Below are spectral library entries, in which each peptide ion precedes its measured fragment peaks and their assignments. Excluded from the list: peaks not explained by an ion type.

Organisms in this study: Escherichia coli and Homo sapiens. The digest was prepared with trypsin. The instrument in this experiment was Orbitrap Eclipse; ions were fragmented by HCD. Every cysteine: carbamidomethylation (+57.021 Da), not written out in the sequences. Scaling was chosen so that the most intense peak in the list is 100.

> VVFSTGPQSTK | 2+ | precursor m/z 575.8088
84.081 17 K-NH3 immonium
120.081 32 F immonium
129.102 35 y1-H2O
130.086 14 y1-NH3
147.113 27 y1
171.149 86 a2
199.144 44 b2
560.304 14 y5
573.299 82 b6-H2O
617.326 28 y6
718.373 30 y7
805.404 45 y8
934.463 12 y9-H2O
952.472 100 y9
ID confidence: 0.99

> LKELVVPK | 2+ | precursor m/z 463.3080
84.044 7 E-H2O immonium
84.081 24 K-NH3 immonium
86.096 36 L/I immonium
129.102 100 y1-H2O
130.086 6 y1-NH3
147.113 15 y1
226.155 10 y2-H2O
242.186 9 b2
244.165 62 y2
342.202 17 internal-ELV
343.234 7 y3
371.229 6 b3
398.252 6 y7-NH3^2+
406.766 13 y7^2+
441.271 4 internal-ELVV
555.387 7 y5
583.382 4 b5
682.449 6 b6
684.430 29 y6
812.524 5 y7
ID confidence: 0.99

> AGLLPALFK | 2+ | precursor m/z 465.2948
84.081 36 K-NH3 immonium
86.096 100 L/I immonium
120.081 14 F immonium
129.102 20 y1-H2O
130.086 6 y1-NH3
147.113 12 y1
242.150 7 b3
282.182 7 internal-LPA
294.180 8 y2
575.356 18 y5
ID confidence: 0.98

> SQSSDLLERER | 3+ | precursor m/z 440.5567
175.119 41 y1
216.098 25 b2
290.098 10 internal-SSD
408.240 50 y6^2+
465.754 12 y7^2+
509.270 23 y8^2+
552.786 100 y9^2+
572.279 15 y4-NH3
608.304 44 y10-NH3^2+
685.362 20 y5-NH3
ID confidence: 0.99